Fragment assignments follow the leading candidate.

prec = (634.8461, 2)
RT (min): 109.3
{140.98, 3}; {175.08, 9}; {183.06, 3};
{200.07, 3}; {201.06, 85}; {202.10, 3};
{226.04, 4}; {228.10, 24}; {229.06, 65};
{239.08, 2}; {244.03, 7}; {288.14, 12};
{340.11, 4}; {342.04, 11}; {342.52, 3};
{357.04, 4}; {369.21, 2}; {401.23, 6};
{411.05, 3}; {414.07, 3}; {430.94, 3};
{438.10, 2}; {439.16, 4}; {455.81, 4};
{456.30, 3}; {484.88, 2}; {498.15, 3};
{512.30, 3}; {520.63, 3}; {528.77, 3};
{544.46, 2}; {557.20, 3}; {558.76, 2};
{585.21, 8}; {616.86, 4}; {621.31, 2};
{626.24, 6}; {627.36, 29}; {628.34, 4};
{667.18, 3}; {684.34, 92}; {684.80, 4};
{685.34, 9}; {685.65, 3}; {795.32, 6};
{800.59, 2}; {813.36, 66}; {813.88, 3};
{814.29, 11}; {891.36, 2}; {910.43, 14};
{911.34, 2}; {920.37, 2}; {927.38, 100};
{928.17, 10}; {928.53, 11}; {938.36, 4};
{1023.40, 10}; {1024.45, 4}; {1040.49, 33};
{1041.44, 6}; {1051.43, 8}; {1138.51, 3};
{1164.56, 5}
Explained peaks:
  175.08 y1
  288.14 y2
  401.23 y3
  627.36 y5
  684.34 y6
  813.36 y7
  927.38 y8
  1040.49 y9
  229.06 b2
  342.04 b3
  456.30 b4
  585.21 b5
  512.30 y4-H2O
  795.32 y7-H2O
  910.43 y8-NH3
  1023.40 y9-NH3
  438.10 b4-H2O
  439.16 b4-NH3
  201.06 a2
  557.20 a5
  628.34 y5 13C
  911.34 y8-NH3 13C
  1024.45 y9-NH3 13C
  1041.44 y9 13C
Call: DILNEGPEILR
Estimated confidence: very strong, 99%
Also possible: none found
Formula: C55H93N15O19
Calculated mass: 1267.6772 Da
Precursor mass error: +0.3 ppm
Matched intensity: 76%
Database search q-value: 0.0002
Order taken from the database: D1-I2, P7-E8

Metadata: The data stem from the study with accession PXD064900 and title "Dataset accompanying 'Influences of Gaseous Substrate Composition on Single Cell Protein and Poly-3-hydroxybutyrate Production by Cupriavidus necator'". Sample from Cupriavidus necator H16. The sample: strain: H16 (ATCC 17699); material: cell pellet; medium: defined minimal medium DSM 55 modified. Proteins were subjected to digestion with trypsin. Analysis was carried out on Orbitrap Fusion Lumos. Expect fragment mass errors of up to 0.5 m/z.